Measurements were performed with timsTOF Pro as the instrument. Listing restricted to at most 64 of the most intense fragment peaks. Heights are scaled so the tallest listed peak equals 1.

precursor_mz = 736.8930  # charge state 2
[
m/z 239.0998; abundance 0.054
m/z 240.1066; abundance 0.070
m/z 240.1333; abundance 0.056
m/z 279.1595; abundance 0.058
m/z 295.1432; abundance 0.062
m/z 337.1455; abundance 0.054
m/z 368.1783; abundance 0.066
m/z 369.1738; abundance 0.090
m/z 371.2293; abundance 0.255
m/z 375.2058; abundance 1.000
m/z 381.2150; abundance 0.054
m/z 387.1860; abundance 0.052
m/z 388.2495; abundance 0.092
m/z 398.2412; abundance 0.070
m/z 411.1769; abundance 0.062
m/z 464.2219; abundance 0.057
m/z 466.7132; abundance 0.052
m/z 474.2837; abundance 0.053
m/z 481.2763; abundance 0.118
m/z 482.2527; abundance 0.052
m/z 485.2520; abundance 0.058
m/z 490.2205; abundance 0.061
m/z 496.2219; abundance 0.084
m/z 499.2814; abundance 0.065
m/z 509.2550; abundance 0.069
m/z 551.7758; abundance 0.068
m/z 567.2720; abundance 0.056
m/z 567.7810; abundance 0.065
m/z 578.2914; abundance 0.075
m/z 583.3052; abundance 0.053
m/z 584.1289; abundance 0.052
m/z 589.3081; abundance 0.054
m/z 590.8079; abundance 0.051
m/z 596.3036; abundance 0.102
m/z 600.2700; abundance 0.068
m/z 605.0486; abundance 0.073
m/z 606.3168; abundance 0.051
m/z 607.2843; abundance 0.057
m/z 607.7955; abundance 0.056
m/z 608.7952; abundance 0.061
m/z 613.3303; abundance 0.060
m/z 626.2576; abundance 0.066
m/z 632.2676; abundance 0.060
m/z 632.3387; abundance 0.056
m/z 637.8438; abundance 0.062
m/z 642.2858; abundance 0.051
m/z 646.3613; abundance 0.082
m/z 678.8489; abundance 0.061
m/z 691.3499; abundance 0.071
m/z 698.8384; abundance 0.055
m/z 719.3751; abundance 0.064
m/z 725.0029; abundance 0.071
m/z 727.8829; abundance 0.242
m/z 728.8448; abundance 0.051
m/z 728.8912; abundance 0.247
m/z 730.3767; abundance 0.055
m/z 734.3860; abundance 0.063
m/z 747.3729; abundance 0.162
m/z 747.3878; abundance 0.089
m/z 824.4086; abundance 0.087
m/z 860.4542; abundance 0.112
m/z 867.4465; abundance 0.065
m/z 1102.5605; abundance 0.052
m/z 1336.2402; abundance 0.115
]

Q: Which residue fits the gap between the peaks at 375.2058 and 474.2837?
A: Delta = 99.0779; match: valine (V) (residue mass 99.0684).

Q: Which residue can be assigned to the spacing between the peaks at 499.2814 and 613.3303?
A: Gap of 114.0489 observed, consistent with residue mass 114.0429 for asparagine (N).

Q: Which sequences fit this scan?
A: EKIQNLGSEVPMK
Confidence: 99%
Other possibilities: n/a

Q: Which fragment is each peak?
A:
y3+ 375.2058
y4+ 474.2837
y7+ 747.3729
y8+ 860.4542
y10+ 1102.5605
y10++ 551.7758
b3+ 371.2293
b4+ 499.2814
b5+ 613.3303
b2-H2O+ 240.1333
b4-H2O+ 481.2763
b4-NH3+ 482.2527
b5-NH3+ 596.3036
b11-H2O++ 589.3081
parent-H2O++ 727.8829
int. LGSE 387.1860

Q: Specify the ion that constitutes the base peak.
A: The identity of the m/z 375.2058 peak is y3+: the last 3 residues (PMK), charge 1+.